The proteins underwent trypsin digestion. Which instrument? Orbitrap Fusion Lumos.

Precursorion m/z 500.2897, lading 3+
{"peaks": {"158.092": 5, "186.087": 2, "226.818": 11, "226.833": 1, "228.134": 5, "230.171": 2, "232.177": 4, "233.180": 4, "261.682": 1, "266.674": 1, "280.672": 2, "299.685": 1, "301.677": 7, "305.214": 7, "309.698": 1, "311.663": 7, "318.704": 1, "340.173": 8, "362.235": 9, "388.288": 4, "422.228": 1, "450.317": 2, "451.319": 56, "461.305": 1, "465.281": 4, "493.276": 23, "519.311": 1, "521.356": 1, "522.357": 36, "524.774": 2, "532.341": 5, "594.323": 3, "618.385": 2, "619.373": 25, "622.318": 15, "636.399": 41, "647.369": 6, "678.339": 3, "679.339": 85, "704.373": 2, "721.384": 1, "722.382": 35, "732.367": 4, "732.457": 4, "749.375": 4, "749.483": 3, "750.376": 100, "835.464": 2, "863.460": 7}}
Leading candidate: [TMTpro]-GMEGAINAK[TMTpro] [near certain, 99%]
PTMs: a TMTpro tag on the N-terminus and a TMTpro tag on K9 | Cleavages seen: 8 of 8 | Neutral mass: 1497.847 Da | Residues the ladder does not order: none
Fragment ions: b5 at 750.376 | b4 at 679.339 | y1 at 451.319 | y3 at 636.399 | y2 at 522.357 | a5 at 722.382 | y3-NH3 at 619.373 | b2 at 493.276 | b3 at 622.318 | b1 at 362.235 | b6 at 863.460 | whole tag at 305.214 | internal-IN at 228.134 | internal-NA-CO at 158.092 | y4-NH3 at 732.457 | b5-H2O at 732.367 | a2 at 465.281 | y4 at 749.483 | a3 at 594.323 | y3-H2O at 618.385 | internal-NA at 186.087 | a6 at 835.464 | y2^2 at 261.682 | y3^2 at 318.704